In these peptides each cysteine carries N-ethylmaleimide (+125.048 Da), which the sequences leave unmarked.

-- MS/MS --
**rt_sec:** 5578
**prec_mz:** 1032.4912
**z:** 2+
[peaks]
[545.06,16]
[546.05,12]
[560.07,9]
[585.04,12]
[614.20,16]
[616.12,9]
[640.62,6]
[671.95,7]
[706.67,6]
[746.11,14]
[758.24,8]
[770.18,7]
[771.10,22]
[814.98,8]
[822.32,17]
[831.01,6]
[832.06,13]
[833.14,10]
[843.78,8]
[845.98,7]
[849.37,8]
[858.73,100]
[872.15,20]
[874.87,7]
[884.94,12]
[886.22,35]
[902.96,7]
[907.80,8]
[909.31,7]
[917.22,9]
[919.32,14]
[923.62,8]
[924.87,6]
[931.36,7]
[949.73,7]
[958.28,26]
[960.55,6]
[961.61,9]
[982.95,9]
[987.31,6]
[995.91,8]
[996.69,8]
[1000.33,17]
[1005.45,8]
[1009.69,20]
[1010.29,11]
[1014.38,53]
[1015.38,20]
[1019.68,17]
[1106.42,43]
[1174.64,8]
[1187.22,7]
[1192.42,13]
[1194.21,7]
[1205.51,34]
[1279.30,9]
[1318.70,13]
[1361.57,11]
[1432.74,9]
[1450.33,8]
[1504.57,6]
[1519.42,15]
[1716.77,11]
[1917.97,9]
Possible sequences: {"AFEPDWIVSM[Oxidation]GGGSPIDAAK": 0.99}
Molecular formula: C92H138N22O30S
Calculated mass: 2062.9670 Da
Mass error: +0.4 ppm
Explained intensity: 38%
Bond coverage: 10 of 19
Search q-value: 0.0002
Residues whose order the peaks leave open: A1-F2, P4-D5, S9-M10, G13-S14, P15-A19
Ion assignments: b5 560.07 | y6 614.20 | b6 746.11 | y8 758.24 | y17²⁺ 858.73 | y10 872.15 | y18²⁺ 923.62 | b8 958.28 | y12 1106.42 | b10 1192.42 | y13 1205.51 | y14 1318.70 | b14 1450.33 | y15 1504.57 | y17 1716.77 | b19 1917.97

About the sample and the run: The digest was prepared with trypsin. The measurements used Orbitrap Fusion Lumos as the mass spectrometer and CID for fragmentation. MS2 resolution: low (0.5 m/z tolerance).